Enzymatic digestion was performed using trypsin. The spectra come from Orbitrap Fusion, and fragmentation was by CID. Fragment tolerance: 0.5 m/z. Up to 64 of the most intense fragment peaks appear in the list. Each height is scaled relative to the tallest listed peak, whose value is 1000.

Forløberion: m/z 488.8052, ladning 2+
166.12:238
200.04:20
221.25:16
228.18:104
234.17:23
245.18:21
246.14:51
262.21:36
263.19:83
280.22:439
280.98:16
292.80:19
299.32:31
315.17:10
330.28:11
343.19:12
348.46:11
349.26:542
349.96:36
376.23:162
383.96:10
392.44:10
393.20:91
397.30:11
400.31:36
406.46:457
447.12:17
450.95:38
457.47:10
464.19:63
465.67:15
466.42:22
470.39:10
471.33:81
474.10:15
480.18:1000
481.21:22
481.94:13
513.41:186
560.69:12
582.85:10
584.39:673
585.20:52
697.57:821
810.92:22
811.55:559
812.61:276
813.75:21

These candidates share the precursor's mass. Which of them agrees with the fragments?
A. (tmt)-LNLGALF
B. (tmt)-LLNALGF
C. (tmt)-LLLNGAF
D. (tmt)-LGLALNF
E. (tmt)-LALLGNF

Answer: D
b and y ions with a match: 5 for A, 3 for B, 3 for C, 10 for D and 5 for E.

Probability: 0.99
Assigned peaks:
ion	m/z
y1	166.12
y2-H2O	262.21
y2-NH3	263.19
y2	280.22
y3-NH3	376.23
y3	393.20
b2	400.31
y4	464.19
prec-H2O++	480.18
b3	513.41
b4	584.39
b4 isotope	585.20
b5	697.57
b6	811.55
b6 isotope	812.61